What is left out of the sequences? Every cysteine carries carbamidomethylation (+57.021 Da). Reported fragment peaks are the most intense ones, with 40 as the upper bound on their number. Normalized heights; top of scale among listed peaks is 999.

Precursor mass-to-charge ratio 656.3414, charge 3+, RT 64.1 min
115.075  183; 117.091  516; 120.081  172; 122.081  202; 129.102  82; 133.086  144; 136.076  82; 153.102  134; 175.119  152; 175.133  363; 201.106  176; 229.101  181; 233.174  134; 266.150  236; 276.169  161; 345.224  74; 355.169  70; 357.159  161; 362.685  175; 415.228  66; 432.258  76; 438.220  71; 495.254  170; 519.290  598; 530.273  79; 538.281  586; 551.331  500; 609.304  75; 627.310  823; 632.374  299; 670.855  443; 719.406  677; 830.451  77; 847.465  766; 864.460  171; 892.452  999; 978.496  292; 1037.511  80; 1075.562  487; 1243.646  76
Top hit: KENSPAPPAPMQSISSGIR
Confidence in the match: high
Lower-ranked matches: -
PTMs: none | Elemental formula: C83H139N25O28S | Error: +4.1 ppm | Matched intensity: 72% | Backbone bonds with an ion: 11 of 18 | Protein match: Transmembrane protein 184A (TMEM184A, Q6ZMB5) | Organism: Homo sapiens | Precursor neutral mass: 1966.002 Da | Order not fixed by the main ion series: K1-A6, P8-A9, G17-I18
Peak labels: 175.119 is y1; 201.106 is int(PM-CO); 229.101 is int(PM); 266.150 is int(PAP); 345.224 is y3; 357.159 is int(PMQ); 362.685 is b7²⁺; 415.228 is y4-NH3; 432.258 is y4; 438.220 is b9-NH3²⁺; 495.254 is b10²⁺; 519.290 is y5; 538.281 is y10²⁺; 609.304 is b6-H2O; 627.310 is b6; 632.374 is y6; 670.855 is y13²⁺; 719.406 is y7; 847.465 is y8; 864.460 is a9; 892.452 is b9; 978.496 is y9; 1075.562 is y10; 1243.646 is y12

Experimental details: Sampled organism(s): Homo sapiens. Digestion of the proteins employed trypsin. Precursor fragmentation: HCD.